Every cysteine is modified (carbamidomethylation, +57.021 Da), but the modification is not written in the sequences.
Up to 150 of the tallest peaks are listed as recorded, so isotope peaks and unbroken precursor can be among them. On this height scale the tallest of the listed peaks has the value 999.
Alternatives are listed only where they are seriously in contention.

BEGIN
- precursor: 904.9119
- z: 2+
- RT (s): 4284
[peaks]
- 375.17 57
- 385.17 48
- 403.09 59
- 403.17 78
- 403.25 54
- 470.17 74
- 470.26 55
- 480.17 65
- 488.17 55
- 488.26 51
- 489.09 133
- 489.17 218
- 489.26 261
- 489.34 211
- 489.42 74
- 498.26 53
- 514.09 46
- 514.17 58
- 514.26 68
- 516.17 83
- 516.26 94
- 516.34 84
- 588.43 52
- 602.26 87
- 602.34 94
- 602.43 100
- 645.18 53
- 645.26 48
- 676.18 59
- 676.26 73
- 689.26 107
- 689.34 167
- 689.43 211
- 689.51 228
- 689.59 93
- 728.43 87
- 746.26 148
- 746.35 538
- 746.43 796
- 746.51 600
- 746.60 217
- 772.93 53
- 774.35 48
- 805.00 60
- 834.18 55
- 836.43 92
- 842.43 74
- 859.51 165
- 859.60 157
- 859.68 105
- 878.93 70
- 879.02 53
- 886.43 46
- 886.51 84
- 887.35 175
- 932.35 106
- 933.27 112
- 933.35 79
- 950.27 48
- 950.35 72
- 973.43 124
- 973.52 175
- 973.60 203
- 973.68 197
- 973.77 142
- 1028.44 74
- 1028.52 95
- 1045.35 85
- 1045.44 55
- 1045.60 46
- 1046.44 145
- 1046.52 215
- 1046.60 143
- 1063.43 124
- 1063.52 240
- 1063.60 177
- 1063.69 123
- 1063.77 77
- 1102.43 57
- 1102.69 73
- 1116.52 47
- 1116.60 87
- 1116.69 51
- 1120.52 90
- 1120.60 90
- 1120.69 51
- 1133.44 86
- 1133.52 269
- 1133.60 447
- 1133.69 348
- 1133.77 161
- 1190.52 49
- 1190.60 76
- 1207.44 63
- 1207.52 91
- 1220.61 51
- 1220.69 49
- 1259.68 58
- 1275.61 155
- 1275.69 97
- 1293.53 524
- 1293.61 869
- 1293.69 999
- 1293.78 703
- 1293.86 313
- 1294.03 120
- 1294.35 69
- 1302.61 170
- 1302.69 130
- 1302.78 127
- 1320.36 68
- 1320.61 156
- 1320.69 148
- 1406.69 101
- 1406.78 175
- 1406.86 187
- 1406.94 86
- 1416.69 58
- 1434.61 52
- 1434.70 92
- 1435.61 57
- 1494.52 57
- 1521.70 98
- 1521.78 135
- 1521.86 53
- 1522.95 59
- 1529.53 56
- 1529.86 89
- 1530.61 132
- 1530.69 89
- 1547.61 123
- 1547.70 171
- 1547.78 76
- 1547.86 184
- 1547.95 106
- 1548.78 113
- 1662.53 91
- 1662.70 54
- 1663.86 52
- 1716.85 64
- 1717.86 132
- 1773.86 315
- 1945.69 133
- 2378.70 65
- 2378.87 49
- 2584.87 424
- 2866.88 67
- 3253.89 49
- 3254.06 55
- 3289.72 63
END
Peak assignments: 489.26 y4; 602.43 y5 +L; 689.51 y6 +S; 746.43 y7 +G; 859.51 y8 +L; 973.60 y9 +N; 1133.60 y10 +C; 1293.69 y11 +C; 1406.86 y12 +I; 1521.78 y13 +D; 403.17 b4; 516.26 b5 +I; 676.26 b6 +C; 836.43 b7 +C; 950.35 b8 +N; 1063.52 b9 +L; 1120.60 b10 +G; 1207.52 b11 +S; 1320.61 b12 +L; 1434.70 b13 +N; 1547.86 b14 +I; 1662.70 b15 +D; 728.43 y7-H2O; 842.43 y8-NH3; 1116.60 y10-NH3; 1275.61 y11-H2O; 385.17 b4-H2O; 498.26 b5-H2O; 932.35 b8-H2O; 933.27 b8-NH3; 1045.35 b9-H2O; 1046.52 b9-NH3; 1102.69 b10-H2O; 1190.60 b11-NH3; 1302.61 b12-H2O; 1416.69 b13-H2O; 1529.86 b14-H2O; 1530.61 b14-NH3; 488.17 a5; 1435.61 b13 13C; 1663.86 b15 13C
Suggested sequence: TGEDICCNLGSLNIDK (confidence 99%)
Modifications: only the fixed ones; Calculated mass: 1807.8080 Da; Mass error: +0.7 ppm; Share of listed intensity explained: 32%; Cleavages seen: 13 of 15; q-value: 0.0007; Measured neutral mass: 1807.809 Da; Order taken from the database: T1-E3

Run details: The study covers Mycoplasmoides genitalium G37 and Mycoplasma mycoides subsp. capri str. GM12. Conditions of this sample: strain: JCVI-Syn3A; material: membrane-enriched cell fraction; genotype: synthetic minimal genome; medium: SP4 medium with 3 mg/mL maltose; time: stationary phase; extract: trypsin/Lys-C digest, C18 cleanup. Digestion protease: trypsin. MS instrument: LTQ Orbitrap Velos Pro. The fragment scans are low resolution (about ±0.5 m/z).